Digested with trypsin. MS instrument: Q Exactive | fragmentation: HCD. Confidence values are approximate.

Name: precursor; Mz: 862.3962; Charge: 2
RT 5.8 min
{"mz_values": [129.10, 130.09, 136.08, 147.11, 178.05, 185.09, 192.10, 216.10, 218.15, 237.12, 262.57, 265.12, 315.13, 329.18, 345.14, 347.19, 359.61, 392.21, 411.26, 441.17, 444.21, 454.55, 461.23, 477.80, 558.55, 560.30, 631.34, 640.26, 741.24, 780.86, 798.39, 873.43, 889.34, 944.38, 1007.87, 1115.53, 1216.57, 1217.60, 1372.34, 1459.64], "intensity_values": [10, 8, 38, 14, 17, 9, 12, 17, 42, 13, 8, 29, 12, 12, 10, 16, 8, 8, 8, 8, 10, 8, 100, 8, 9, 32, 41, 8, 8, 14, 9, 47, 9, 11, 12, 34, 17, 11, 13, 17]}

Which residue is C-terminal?
Lysine, written K.

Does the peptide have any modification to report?
No, nothing to report.

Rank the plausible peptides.
YTGGETNQNQAVNEAK
Posterior probability: 99%

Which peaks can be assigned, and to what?
461.23 y4
873.43 y8
218.15 y2
631.34 y6
136.08 imm(Y)
1115.53 y10
560.30 y5
265.12 b2
216.10 TN internal
1216.57 y11
347.19 y3
147.11 y1
780.86 y15++
237.12 a2
329.18 y3-H2O
315.13 NEA internal
129.10 y1-H2O
345.14 ETN internal
444.21 y4-NH3
130.09 y1-NH3

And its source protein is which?
WASP-related protein (DDB_G0283827, Q54QH4, Dictyostelium discoideum), residues 422 to 437.

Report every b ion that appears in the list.
b2.